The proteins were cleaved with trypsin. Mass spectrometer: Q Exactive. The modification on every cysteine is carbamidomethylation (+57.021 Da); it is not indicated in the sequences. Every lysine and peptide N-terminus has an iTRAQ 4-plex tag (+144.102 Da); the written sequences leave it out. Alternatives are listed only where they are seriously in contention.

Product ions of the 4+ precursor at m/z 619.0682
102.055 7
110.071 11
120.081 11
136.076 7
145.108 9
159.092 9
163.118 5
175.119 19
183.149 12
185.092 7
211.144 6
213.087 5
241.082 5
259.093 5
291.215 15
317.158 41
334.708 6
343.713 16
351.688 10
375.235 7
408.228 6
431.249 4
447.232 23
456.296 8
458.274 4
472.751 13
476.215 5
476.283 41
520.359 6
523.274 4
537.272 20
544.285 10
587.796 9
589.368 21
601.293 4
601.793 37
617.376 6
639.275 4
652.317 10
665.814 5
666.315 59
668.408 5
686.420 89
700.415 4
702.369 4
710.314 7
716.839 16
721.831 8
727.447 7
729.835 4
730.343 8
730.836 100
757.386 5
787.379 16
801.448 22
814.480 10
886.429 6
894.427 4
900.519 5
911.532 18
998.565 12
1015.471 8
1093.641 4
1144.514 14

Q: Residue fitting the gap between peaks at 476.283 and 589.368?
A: The residue mass of leucine or isoleucine (L/I) is 113.084, which matches the gap of 113.085.

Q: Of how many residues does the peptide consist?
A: 19 residues in total.

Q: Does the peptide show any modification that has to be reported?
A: Negative.

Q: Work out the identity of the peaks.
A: [(102.055, "immonium E"), (145.108, "cleaved tag"), (175.119, "y1"), (183.149, "int PL-CO"), (185.092, "int DP-CO"), (211.144, "int PL"), (213.087, "int DP"), (241.082, "int EE-H2O"), (259.093, "int EE"), (317.158, "b2"), (375.235, "y3"), (408.228, "b5(2+)"), (458.274, "y4-H2O"), (472.751, "b6(2+)"), (476.283, "y4"), (537.272, "b7(2+)"), (589.368, "y5"), (601.793, "b8(2+)"), (666.315, "b9(2+)"), (721.831, "b10-H2O(2+)"), (730.836, "b10(2+)"), (757.386, "int PKEEE"), (787.379, "b11(2+)"), (801.448, "y7"), (886.429, "int PKEEEE"), (894.427, "b13(2+)"), (900.519, "y8")]

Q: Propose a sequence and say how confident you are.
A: GDPKEEEEEELVDPLTTVR
Conf.: 99%